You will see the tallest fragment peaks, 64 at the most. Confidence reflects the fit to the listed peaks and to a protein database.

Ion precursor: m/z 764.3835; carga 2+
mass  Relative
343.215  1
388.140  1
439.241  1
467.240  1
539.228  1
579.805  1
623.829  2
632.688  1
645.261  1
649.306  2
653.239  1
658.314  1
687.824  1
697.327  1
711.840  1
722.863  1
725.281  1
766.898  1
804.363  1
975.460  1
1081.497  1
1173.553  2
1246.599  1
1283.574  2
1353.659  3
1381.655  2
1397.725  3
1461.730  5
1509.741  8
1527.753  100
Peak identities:
b7: 804.363
b11: 1173.553
b13: 1381.655
a13: 1353.659
Hits: {"ERGEGFQQAVAAHK": 0.60}

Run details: The sample originates from Escherichia coli. The sample: run type: fraction series; extract: tryptic digest, SCX StageTip fractionation; fraction: SCX fraction 1. The peptides result from digestion with trypsin. Recorded on timsTOF Pro.